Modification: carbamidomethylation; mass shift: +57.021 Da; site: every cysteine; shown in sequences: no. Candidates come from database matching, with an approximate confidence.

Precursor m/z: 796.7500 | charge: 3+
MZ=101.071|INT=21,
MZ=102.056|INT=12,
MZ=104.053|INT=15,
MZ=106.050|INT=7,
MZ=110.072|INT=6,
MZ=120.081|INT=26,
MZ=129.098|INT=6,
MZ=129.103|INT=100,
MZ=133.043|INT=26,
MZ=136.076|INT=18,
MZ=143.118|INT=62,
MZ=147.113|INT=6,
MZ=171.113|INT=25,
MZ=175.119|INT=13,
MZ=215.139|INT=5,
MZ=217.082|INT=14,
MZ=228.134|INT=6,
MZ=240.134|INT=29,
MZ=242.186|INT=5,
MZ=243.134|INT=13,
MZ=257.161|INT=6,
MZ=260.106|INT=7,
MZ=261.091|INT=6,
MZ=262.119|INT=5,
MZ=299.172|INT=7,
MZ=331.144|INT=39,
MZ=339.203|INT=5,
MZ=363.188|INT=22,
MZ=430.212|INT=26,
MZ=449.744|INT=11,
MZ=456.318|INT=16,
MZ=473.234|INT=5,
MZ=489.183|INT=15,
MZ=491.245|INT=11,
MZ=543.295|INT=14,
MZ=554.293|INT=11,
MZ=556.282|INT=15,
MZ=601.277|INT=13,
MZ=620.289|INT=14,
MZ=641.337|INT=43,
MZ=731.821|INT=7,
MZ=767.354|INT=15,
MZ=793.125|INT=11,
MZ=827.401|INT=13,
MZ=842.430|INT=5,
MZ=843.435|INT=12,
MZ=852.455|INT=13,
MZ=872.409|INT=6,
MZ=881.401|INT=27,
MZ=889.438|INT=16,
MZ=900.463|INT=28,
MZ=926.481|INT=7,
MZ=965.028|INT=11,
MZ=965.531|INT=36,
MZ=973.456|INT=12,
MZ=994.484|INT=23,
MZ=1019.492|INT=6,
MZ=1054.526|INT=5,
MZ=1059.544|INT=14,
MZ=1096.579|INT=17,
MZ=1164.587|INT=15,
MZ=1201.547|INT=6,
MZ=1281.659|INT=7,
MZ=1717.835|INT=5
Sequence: AVCVLKGDGPVQGIINFEQKES [99%]
Modified residues: only the fixed ones; Elemental formula: C104H170N28O34S; Theoretical neutral mass: 2387.2155 Da; Mass error: +5.3 ppm; Explained intensity: 55%; Cleavages seen: 17 of 21; Neutral mass: 2387.228 Da
Identified fragments:
ion	m/z
immonium Q	101.071
immonium E	102.056
y_1	106.050
immonium F	120.081
immonium C(cam)	133.043
a_2	143.118
b_2	171.113
y_2-H2O	217.082
int VQ	228.134
int LK	242.186
int QK	257.161
int VC	260.106
int NF	262.119
int QGI	299.172
b_3	331.144
y_3	363.188
b_4	430.212
y_4-H2O	473.234
y_4	491.245
b_5	543.295
y_9 2+	554.293
y_5	620.289
b_13 2+	641.337
y_6	767.354
b_8	843.435
y_7	881.401
b_9	900.463
y_8	994.484
b_11	1096.579
y_10	1164.587
b_13	1281.659
y_16	1717.835

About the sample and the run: Sample origin: Homo sapiens. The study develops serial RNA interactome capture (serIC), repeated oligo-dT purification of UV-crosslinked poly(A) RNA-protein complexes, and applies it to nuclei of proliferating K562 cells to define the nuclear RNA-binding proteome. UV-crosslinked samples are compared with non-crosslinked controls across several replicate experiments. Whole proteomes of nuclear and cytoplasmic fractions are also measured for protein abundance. Sample details: strain: K562; material: cytoplasmic fraction; extract: total protein; method: nanoLC-MS/MS Q Exactive Plus, data-dependent. The peptide ions were fragmented by HCD.